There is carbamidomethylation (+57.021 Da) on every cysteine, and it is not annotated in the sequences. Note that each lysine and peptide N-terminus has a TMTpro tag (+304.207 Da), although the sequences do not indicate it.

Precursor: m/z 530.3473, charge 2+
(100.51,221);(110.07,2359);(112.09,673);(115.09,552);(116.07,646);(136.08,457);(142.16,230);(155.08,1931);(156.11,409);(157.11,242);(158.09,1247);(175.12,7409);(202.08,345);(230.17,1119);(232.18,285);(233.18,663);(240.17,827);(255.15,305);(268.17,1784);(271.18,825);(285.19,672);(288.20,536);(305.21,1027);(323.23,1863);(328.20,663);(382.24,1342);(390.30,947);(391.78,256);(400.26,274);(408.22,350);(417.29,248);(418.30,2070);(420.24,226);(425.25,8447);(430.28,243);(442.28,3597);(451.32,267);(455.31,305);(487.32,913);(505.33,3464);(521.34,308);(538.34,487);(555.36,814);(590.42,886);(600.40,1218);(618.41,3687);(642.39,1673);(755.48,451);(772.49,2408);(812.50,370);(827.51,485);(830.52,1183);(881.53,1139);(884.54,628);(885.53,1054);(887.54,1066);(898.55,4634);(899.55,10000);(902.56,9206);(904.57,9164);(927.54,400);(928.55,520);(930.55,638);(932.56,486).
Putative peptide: ISLPGIR (moderate, 75%); or LSLPGLR (very weak, 20%)
Neutral mass: 1058.680 Da
Interpreted peaks, assuming the first: 112.09 = immonium R-NH3 | 155.08 = internal-PG | 157.11 = y1-H2O | 158.09 = y1-NH3 | 175.12 = y1 | 268.17 = internal-LPG | 271.18 = y2-NH3 | 288.20 = y2 | 305.21 = whole tag | 328.20 = y3-NH3 | 390.30 = a1 | 418.30 = b1 | 425.25 = y4-NH3 | 442.28 = y4 | 487.32 = b2-H2O | 505.33 = b2 | 521.34 = p-H2O++ | 538.34 = y5-NH3 | 555.36 = y5 | 590.42 = a3 | 600.40 = b3-H2O | 618.41 = b3 | 642.39 = y6 | 772.49 = b5

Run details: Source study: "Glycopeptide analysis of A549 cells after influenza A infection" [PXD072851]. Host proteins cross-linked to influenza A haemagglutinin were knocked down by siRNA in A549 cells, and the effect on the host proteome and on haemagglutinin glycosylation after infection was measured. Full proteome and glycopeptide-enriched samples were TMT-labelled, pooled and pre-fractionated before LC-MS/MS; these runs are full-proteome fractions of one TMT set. Sample details: organism: Homo sapiens; influenza A virus; strain: A549; material: cells; fraction: F13. Protease: trypsin. The fragmentation method was HCD.